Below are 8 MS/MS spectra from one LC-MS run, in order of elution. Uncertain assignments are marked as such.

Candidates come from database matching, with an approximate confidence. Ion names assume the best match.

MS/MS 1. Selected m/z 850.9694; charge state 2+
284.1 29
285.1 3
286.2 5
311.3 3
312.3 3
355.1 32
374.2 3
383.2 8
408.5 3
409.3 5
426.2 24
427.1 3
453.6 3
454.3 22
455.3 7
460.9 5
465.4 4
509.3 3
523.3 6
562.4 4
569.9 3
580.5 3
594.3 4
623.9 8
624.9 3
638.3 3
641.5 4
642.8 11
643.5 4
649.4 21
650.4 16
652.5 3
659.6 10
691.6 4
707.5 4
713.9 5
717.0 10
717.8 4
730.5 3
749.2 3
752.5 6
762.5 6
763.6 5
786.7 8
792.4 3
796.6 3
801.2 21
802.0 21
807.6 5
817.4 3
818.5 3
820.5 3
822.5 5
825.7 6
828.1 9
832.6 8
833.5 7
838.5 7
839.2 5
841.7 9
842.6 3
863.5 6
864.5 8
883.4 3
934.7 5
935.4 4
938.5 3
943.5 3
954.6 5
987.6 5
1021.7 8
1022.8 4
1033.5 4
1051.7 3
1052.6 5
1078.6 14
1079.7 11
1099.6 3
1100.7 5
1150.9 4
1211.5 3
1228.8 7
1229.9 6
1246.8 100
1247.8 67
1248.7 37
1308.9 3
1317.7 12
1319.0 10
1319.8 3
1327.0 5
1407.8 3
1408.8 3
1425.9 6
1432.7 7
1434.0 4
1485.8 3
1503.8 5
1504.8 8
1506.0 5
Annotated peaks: y3 at 374.2, y5 at 562.4, y6 at 649.4, y7 at 762.5, y8 at 863.5, y9 at 934.7, y10 at 1021.7, y11 at 1078.6, y13 at 1246.8, y14 at 1317.7, y14^2 at 659.6, y15^2 at 717.0, y16 at 1503.8, y17^2 at 801.2, b4 at 383.2, b5 at 454.3, b11 at 938.5, b12 at 1051.7, b16 at 1425.9, y13-H2O at 1228.8, y16-H2O at 1485.8, b12-H2O at 1033.5, b16-H2O at 1407.8, a4 at 355.1, a5 at 426.2, a6 at 523.3, a7 at 594.3, p-H2O^2 at 841.7, b5 M+1 at 455.3, y10 M+1 at 1022.8, y11 M+1 at 1079.7, y13-H2O M+1 at 1229.9, y13 M+1 at 1247.8
ID: VPADAPAGSATISTSVKK via the M+1 peak
Match confidence: very strong, 99%
Calculated mass: 1698.9152 Da | Order not shown by the fragments: P6-A7, T14-S15

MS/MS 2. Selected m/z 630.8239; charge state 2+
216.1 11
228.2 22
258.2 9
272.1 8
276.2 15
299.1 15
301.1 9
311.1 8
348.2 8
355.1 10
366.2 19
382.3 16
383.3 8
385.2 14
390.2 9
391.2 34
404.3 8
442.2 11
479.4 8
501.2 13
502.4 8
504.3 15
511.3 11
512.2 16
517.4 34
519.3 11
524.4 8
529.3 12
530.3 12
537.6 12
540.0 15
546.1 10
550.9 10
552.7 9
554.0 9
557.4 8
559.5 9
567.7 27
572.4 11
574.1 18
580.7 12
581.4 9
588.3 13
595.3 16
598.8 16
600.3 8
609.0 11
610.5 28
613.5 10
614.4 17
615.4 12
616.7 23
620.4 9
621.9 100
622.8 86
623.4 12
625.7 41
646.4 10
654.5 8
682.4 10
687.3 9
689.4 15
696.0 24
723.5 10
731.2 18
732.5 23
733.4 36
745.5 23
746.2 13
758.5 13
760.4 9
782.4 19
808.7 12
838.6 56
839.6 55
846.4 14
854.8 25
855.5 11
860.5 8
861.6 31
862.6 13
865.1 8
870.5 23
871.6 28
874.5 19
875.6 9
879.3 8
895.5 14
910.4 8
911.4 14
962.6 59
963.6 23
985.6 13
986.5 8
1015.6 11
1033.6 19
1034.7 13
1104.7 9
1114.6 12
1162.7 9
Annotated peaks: y2 at 276.2, y3 at 391.2, y4 at 504.3, y6 at 732.5, y7 at 861.6, y8 at 962.6, y9 at 1033.6, y9^2 at 517.4, y10 at 1104.7, y11^2 at 581.4, b3 at 228.2, b4 at 299.1, b6 at 529.3, b9 at 870.5, b10 at 985.6, b11 at 1114.6, y2-H2O at 258.2, y9-H2O at 1015.6, b5-H2O at 382.3, p-H2O^2 at 621.9, y7 M+1 at 862.6, y8 M+1 at 963.6, b10 M+1 at 986.5, y9 M+1 at 1034.7
ID: VGAATEVELN[+0.9840]EK
Match confidence: very strong, 98%
Calculated mass: 1259.6245 Da | Order not shown by the fragments: V7-E8

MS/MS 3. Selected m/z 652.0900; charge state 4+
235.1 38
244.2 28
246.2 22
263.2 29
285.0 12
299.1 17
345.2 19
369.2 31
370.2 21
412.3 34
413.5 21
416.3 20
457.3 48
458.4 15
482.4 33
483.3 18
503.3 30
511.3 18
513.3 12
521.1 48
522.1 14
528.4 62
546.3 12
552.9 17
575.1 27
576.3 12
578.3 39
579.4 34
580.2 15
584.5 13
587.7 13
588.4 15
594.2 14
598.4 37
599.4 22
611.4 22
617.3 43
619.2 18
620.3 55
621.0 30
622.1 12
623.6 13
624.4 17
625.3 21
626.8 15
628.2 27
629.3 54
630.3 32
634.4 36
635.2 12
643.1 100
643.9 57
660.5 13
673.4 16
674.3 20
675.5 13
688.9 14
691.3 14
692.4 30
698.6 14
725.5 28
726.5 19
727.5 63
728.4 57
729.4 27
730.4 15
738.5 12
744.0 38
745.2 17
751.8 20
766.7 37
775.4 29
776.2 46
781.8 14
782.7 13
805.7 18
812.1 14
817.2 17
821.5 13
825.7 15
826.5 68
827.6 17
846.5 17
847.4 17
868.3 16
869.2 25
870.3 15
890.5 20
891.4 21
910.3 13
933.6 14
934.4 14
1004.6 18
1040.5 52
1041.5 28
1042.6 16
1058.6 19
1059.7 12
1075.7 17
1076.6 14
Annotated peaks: y2 at 244.2, y4 at 412.3, y5 at 511.3, y6 at 598.4, y7 at 727.5, y8 at 826.5, y10^2 at 528.4, y14^2 at 751.8, y17^3 at 617.3, y20^3 at 744.0, b2 at 263.2, b4 at 513.3, b5 at 628.2, b11^2 at 660.5, a2 at 235.1, y8 M+1 at 827.6
ID: DFLHDKLPHTDTETKVESVPAPK via the M+1 peak
Match confidence: very strong, 99%
Calculated mass: 2603.3231 Da | Protein's organism: Cutibacterium granulosum | Order not shown by the fragments: D1-F2, L7-H9, T10-D11, T12-E13, T14-K15, P20-A21, P22-K23

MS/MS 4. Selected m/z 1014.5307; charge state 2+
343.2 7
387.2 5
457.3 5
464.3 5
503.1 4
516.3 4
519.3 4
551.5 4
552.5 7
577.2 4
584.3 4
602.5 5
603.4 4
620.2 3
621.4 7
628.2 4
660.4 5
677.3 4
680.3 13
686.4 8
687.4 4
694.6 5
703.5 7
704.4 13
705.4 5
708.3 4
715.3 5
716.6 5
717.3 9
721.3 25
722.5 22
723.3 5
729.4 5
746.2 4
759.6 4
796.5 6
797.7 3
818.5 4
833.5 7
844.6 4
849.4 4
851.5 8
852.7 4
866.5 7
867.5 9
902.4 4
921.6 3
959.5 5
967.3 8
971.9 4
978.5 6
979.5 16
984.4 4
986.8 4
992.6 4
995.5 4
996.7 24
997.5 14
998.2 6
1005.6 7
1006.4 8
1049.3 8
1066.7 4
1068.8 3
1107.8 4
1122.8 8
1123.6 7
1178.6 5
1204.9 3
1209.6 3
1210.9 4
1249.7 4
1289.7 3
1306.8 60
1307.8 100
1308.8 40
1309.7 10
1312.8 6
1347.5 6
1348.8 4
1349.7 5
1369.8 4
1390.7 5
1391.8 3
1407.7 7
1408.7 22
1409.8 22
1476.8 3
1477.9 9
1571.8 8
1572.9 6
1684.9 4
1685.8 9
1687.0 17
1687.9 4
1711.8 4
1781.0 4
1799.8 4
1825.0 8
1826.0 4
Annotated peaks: y4 at 464.3, y6 at 680.3, y9 at 921.6, y10 at 978.5, y13 at 1209.6, y14 at 1306.8, y15 at 1407.7, y17 at 1684.9, b3 at 343.2, b4 at 457.3, b5 at 620.2, b6 at 721.3, b7 at 818.5, b10 at 1049.3, b14 at 1347.5, b15 at 1476.8, y15-NH3 at 1390.7, b6-H2O at 703.5, b6-NH3 or y15^2 at 704.4, y15-NH3 M+1 at 1391.8
ID: TKINYTPSGSGAGIESFIGK via the M+1 peak
Match confidence: strong, 95%
Calculated mass: 2026.0371 Da | Order not shown by the fragments: T1-I3, S8-S10, A12-I14, F17-K20

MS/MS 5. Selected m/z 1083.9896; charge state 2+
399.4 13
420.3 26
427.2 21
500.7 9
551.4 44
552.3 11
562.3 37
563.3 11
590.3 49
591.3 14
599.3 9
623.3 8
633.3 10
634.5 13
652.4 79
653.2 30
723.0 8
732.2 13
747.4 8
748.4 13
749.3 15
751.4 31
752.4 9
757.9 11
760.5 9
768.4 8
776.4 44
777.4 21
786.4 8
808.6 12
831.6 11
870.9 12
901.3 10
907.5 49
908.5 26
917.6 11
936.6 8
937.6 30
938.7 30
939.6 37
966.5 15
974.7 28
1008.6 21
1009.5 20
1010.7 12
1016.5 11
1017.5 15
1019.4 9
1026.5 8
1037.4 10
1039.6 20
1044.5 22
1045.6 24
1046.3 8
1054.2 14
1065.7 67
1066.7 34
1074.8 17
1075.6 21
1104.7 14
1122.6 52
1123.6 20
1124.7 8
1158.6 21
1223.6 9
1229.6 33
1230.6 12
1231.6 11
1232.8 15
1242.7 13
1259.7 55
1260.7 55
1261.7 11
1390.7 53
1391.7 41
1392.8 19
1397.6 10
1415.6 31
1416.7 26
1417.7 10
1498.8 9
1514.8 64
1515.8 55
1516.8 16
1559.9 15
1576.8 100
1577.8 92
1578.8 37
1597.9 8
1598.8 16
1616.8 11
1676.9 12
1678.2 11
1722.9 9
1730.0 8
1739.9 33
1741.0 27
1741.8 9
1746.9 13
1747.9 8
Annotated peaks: y4 at 420.3, y5 at 551.4, y6 at 652.4, y7 at 751.4, y8 at 937.6, y9 at 1008.6, y10 at 1122.6, y11 at 1259.7, y12 at 1390.7, y13 at 1576.8, y14 at 1739.9, y16^2 at 974.7, b4 at 427.2, b5 at 590.3, b6 at 776.4, b7 at 907.5, b8 at 1044.5, b9 at 1158.6, b10 at 1229.6, b11 at 1415.6, b12 at 1514.8, b13^2 at 808.6, b14 at 1746.9, b15^2 at 917.6, b8-H2O at 1026.5, b11-H2O at 1397.6, b13-H2O at 1597.9, b13-NH3 at 1598.8, a6 at 748.4, a8 at 1016.5, p-H2O^2 at 1074.8, y5 M+1 at 552.3, b5 M+1 at 591.3, y7 M+1 at 752.4, b6 M+1 at 777.4, b7 M+1 at 908.5, y10 M+1 at 1123.6, b10 M+1 at 1230.6, y12 M+1 at 1391.7, b11 M+1 at 1416.7, b12 M+1 at 1515.8, y13 M+1 at 1577.8, y14 M+1 at 1741.0, b14 M+1 at 1747.9
ID: AFAHYWMHNAWVTMSGEK via the M+1 peak
Match confidence: very strong, 99%
Calculated mass: 2164.9611 Da | Protein's organism: Cutibacterium granulosum | Order not shown by the fragments: A1-F2, A3-H4, G16-K18

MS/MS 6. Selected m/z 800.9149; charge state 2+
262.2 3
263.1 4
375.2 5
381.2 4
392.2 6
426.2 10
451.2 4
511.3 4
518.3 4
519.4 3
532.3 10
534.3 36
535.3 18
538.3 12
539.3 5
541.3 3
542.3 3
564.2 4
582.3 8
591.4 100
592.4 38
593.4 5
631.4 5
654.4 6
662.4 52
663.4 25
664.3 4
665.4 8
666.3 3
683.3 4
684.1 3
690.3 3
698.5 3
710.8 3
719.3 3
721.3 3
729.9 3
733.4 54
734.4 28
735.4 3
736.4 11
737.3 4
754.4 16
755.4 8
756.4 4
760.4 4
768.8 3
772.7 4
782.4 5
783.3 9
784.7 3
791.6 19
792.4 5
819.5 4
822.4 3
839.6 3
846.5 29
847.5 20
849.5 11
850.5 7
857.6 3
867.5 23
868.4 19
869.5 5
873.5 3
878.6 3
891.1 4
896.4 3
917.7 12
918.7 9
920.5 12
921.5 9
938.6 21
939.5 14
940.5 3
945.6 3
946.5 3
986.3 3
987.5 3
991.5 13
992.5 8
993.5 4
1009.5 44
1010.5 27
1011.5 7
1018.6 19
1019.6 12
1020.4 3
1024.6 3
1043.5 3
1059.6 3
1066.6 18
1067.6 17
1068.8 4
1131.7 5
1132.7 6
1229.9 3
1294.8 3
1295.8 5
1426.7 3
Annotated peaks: y4 at 534.3, y5 at 591.4, y6 at 662.4, y7 at 733.4, y8 at 846.5, y9 at 917.7, y10 at 1018.6, y11 at 1131.7, y12 at 1294.8, b5 at 582.3, b6 at 683.3, b7 at 754.4, b8 at 867.5, b9 at 938.6, b10 at 1009.5, b11 at 1066.6, b4-H2O at 451.2, b6-H2O at 665.4, b7-H2O at 736.4, b8-H2O at 849.5, b9-H2O at 920.5, b10-H2O at 991.5, p-H2O^2 at 791.6, y5 M+1 at 592.4, y6 M+1 at 663.4, b6-H2O M+1 at 666.3, y7 M+1 at 734.4, b7-H2O M+1 at 737.3, b7 M+1 at 755.4, y8 M+1 at 847.5, b8-H2O M+1 at 850.5, b9-H2O M+1 at 921.5, b9 M+1 at 939.5, b10-H2O M+1 at 992.5, b10 M+1 at 1010.5, y10 M+1 at 1019.6
ID: MSSYLTAIAAGPYVR via the M+1 peak
Match confidence: weak, 50%
Other candidates: M[+15.9949]ASYLTAIAAGPYVR via the M+1 peak (weak, 40%)
More than one peptide fits the precursor and some of the fragments.

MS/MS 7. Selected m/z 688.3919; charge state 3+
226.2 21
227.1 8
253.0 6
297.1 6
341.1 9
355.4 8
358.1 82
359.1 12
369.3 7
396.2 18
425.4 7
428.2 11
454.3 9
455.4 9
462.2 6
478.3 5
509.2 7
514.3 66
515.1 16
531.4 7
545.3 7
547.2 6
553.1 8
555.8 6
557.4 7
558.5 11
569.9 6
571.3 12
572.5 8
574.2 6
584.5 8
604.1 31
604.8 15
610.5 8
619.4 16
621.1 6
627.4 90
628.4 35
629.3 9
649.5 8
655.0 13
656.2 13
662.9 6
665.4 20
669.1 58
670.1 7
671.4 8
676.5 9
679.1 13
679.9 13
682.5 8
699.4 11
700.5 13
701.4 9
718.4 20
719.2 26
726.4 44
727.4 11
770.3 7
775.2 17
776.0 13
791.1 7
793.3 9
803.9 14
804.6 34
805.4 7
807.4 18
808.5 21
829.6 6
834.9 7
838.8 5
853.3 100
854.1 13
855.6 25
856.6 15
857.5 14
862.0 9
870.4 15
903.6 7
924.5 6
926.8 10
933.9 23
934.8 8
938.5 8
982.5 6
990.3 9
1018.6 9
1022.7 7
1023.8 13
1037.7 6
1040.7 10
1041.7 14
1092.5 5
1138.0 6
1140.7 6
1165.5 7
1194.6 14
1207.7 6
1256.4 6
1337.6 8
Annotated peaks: y3 at 358.1, y4 at 514.3, y5 at 627.4, y6 at 726.4, y7 at 855.6, y7^2 at 428.2, y10 at 1040.7, y13^2 at 699.4, y17^2 at 933.9, b4 at 396.2, b5 at 509.2, b6 at 665.4, b9 at 1022.7, b12 at 1207.7, b12^2 at 604.1, b13^2 at 669.1, b14^2 at 718.4, b15^2 at 775.2, b16^2 at 853.3, y17-H2O^2 at 924.5, b10-H2O^2 at 531.4, a3 at 297.1, y3 M+1 at 359.1, y4 M+1 at 515.1, y5 M+1 at 628.4, y6 M+1 at 727.4, y7 M+1 at 856.6
ID: VPQALRPFLGGAEVLRPQN via the M+1 peak
Match confidence: very strong, 98%
Calculated mass: 2061.1483 Da | Protein's organism: Cutibacterium granulosum | Order not shown by the fragments: V1-P2, Q3-A4, P7-L9, G10-A12, P17-N19

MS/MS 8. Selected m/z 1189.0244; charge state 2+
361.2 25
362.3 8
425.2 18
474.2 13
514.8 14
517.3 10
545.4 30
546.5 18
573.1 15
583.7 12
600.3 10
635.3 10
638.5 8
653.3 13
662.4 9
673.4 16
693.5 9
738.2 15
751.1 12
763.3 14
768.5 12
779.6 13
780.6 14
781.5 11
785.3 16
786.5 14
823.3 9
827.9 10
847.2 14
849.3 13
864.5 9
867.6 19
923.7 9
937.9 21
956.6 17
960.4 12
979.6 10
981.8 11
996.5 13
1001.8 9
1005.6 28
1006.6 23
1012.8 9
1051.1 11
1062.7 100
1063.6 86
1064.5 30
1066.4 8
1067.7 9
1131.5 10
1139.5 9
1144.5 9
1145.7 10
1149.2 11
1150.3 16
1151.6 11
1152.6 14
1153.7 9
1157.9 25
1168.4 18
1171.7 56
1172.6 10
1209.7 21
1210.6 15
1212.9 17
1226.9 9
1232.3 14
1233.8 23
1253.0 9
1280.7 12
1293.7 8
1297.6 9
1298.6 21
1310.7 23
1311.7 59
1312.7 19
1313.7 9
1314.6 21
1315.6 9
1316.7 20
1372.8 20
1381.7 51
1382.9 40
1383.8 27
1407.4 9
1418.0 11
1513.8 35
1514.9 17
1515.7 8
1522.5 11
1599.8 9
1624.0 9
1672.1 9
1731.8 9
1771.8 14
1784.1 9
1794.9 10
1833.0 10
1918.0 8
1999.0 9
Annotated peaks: y3 at 361.2, y4 at 474.2, y5 at 545.4, y7 at 779.6, y9 at 1005.6, y10 at 1062.7, y11 at 1209.7, y12 at 1310.7, y13 at 1381.7, b6 at 864.5, b10 at 1314.6, y12-NH3 at 1293.7, b10-NH3 at 1297.6, b17-NH3 at 1999.0, a9 at 1139.5, y3 M+1 at 362.3, y10 M+1 at 1063.6, y11 M+1 at 1210.6, b10 M+1 at 1315.6, y13 M+1 at 1382.9
ID: WQEYEQMATM[+15.9949]GPESFAIDAR via the M+1 peak
Match confidence: weak, 50%
Other candidates: WQ[+0.9840]EYEQMATM[+15.9949]GPESFAIDAR (very weak, 30%); WQEYEQ[+0.9840]MATM[+15.9949]GPESFAIDAR (very weak, 20%)
Either deamidation, or the instrument picked a heavier isotope.

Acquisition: Origin (species): Cutibacterium granulosum DSM 20700. Digest: trypsin. Tandem mass spectra were obtained on Orbitrap Fusion Lumos by means of CID fragmentation. Expect fragment mass errors of up to 0.5 m/z.